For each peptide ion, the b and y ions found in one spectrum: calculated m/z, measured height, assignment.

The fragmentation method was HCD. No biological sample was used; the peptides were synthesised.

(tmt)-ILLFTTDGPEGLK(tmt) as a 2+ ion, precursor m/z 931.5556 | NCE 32
343.254 / 43 [b(1)]; 376.276 / 28 [y(1)]; 456.338 / 48 [b(2)]; 489.360 / 6 [y(2)]; 546.381 / 26 [y(3)]; 569.422 / 54 [b(3)]
675.424 / 1 [y(4)]; 716.491 / 31 [b(4)]; 772.477 / 14 [y(5)]; 817.539 / 15 [b(5)]; 829.498 / 100 [y(6)]; 918.586 / 5 [b(6)]
944.525 / 14 [y(7)]; 1033.613 / 55 [b(7)]; 1045.573 / 17 [y(8)]; 1090.635 / 8 [b(8)]; 1146.620 / 24 [y(9)]; 1293.689 / 26 [y(10)]
1316.730 / 6 [b(10)]; 1373.751 / 3 [b(11)]; 1406.773 / 16 [y(11)]; 1486.835 / 6 [b(12)]; 1519.857 / 17 [y(12)]

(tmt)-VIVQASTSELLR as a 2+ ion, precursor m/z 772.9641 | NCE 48
175.119 / 66 [y(1)]; 288.203 / 10 [y(2)]; 329.239 / 100 [b(1)]; 401.287 / 20 [y(3)]; 442.323 / 62 [b(2)]; 530.330 / 4 [y(4)]
541.391 / 41 [b(3)]; 617.362 / 6 [y(5)]; 669.450 / 27 [b(4)]; 718.409 / 3 [y(6)]; 740.487 / 14 [b(5)]; 805.441 / 4 [y(7)]
827.519 / 6 [b(6)]; 876.479 / 5 [y(8)]; 928.567 / 1 [b(7)]; 1004.537 / 5 [y(9)]; 1015.599 / 2 [b(8)]; 1103.605 / 6 [y(10)]
1144.641 / 1 [b(9)]; 1216.690 / 6 [y(11)]

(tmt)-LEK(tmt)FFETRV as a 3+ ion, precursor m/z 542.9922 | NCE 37
118.086 / 3 [y(1)]; 274.187 / 2 [y(2)]; 343.254 / 13 [b(1)]; 375.235 / 49 [y(3)]; 415.281 / 13 [b(3) 2+]; 472.297 / 9 [b(2)]
488.815 / 25 [b(4) 2+]; 562.349 / 25 [b(5) 2+]; 578.340 / 6 [y(7) 2+]; 626.871 / 100 [b(6) 2+]; 642.861 / 9 [y(8) 2+]; 651.346 / 3 [y(5)]
677.395 / 17 [b(7) 2+]; 798.414 / 2 [y(6)]

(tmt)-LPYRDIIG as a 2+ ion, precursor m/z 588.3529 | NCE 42
189.123 / 12 [y(2)]; 343.254 / 100 [b(1)]; 380.239 / 13 [b(4) 2+]; 417.229 / 13 [y(7) 2+]; 437.753 / 100 [b(5) 2+]; 440.307 / 7 [b(2)]
494.295 / 10 [b(6) 2+]; 550.837 / 4 [b(7) 2+]; 573.336 / 7 [y(5)]; 603.370 / 27 [b(3)]; 736.399 / 5 [y(6)]; 833.452 / 80 [y(7)]
874.498 / 4 [b(5)]

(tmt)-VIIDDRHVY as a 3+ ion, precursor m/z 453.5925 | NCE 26
182.081 / 17 [y(1)]; 281.150 / 7 [y(2)]; 287.658 / 3 [y(4) 2+]; 329.239 / 7 [b(1)]; 345.172 / 35 [y(5) 2+]; 402.685 / 1 [y(6) 2+]
442.323 / 18 [b(2)]; 471.285 / 24 [b(6) 2+]; 539.814 / 100 [b(7) 2+]; 555.407 / 3 [b(3)]; 589.348 / 28 [b(8) 2+]; 670.434 / 31 [b(4)]
689.337 / 3 [y(5)]; 785.461 / 4 [b(5)]; 804.363 / 7 [y(6)]; 917.448 / 1 [y(7)]; 941.562 / 2 [b(6)]

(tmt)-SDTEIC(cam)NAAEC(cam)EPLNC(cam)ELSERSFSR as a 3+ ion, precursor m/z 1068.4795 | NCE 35
175.119 / 59 [y(1)]; 262.151 / 16 [y(2)]; 317.202 / 16 [b(1)]; 326.680 / 57 [y(5) 2+]; 432.229 / 98 [b(2)]; 491.259 / 45 [y(8) 2+]
496.251 / 41 [y(4)]; 533.277 / 20 [b(3)]; 652.353 / 14 [y(5)]; 662.319 / 100 [b(4)]; 775.404 / 84 [b(5)]; 797.886 / 93 [y(13) 2+]
935.434 / 43 [b(6)]; 942.422 / 32 [y(15) 2+]; 1049.477 / 52 [b(7)]; 1120.514 / 45 [b(8)]; 1191.551 / 32 [b(9)]; 1271.560 / 18 [y(21) 2+]
1320.594 / 32 [b(10)]; 1386.605 / 23 [y(23) 2+]; 1515.160 / 14 [b(24) 2+]; 1609.667 / 18 [b(12)]

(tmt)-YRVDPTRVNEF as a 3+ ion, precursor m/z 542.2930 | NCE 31
166.086 / 1 [y(1)]; 275.171 / 2 [b(2) 2+]; 382.219 / 100 [b(4) 2+]; 862.442 / 50 [y(7)]

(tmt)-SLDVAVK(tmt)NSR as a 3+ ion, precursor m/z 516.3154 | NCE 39
175.119 / 31 [y(1)]; 262.151 / 4 [y(2)]; 317.202 / 10 [b(1)]; 367.230 / 2 [y(4) 2+]; 376.194 / 5 [y(3)]; 416.764 / 3 [y(5) 2+]
430.286 / 7 [b(2)]; 452.282 / 6 [y(6) 2+]; 501.816 / 100 [y(7) 2+]; 545.313 / 68 [b(3)]; 559.330 / 6 [y(8) 2+]; 586.376 / 17 [b(7) 2+]
615.872 / 7 [y(9) 2+]; 643.398 / 9 [b(8) 2+]; 644.382 / 18 [b(4)]; 686.914 / 16 [b(9) 2+]; 715.419 / 16 [b(5)]; 733.452 / 3 [y(4)]
814.487 / 4 [b(6)]; 832.520 / 3 [y(5)]; 903.557 / 2 [y(6)]; 1002.626 / 1 [y(7)]